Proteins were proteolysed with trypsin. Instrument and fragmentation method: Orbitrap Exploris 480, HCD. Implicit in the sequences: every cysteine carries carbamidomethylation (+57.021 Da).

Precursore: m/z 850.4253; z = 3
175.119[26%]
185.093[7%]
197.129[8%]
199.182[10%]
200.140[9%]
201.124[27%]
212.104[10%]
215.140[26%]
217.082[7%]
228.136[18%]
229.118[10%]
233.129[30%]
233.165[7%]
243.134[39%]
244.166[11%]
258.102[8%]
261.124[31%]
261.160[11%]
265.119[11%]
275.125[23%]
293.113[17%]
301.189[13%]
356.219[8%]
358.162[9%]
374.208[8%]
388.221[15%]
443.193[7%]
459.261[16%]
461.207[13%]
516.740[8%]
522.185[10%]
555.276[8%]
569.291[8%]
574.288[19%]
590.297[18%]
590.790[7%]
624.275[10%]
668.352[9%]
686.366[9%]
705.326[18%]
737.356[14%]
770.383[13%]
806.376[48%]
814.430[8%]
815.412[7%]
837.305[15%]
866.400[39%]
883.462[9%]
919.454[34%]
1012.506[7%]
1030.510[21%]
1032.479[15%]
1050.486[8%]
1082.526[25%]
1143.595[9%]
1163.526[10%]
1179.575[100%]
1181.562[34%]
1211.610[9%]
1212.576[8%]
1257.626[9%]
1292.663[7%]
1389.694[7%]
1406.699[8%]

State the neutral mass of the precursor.
Using (m/z − 1.00728) × 3, the mass is 2548.254 Da.

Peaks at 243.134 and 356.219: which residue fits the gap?
The gap comes to 113.085. The residue that fits is leucine or isoleucine (L/I), residue mass 113.084.

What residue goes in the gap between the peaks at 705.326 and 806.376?
A gap of 101.050 fits threonine (T), residue mass 101.048.

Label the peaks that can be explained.
y_2+ = 244.166, y_3+ = 301.189, y_4+ = 388.221, y_5+ = 459.261, y_6+ = 574.288, y_7+ = 705.326, y_8+ = 806.376, y_9+ = 919.454, y_10+ = 1082.526, y_11+ = 1179.575, y_11++ = 590.297, y_12+ = 1292.663, y_13+ = 1406.699, b_2+ = 243.134, b_3+ = 356.219, b_7+ = 686.366, b_8+ = 814.430, b_10+ = 1030.510, b_11+ = 1143.595, b_12+ = 1257.626, y_13-NH3+ = 1389.694, b_6-H2O+ = 569.291, b_7-H2O+ = 668.352, b_10-H2O+ = 1012.506, a_2+ = 215.140, internal VQ-CO = 200.140, internal LS = 201.124, internal TD = 217.082, internal VQ = 228.136, internal DI = 229.118, internal PY-CO = 233.129, internal PY = 261.124, internal LPY = 374.208, internal LTMD = 461.207

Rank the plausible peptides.
IELSGSVQTDINLPYLTMDASGPK
Match probability: 90%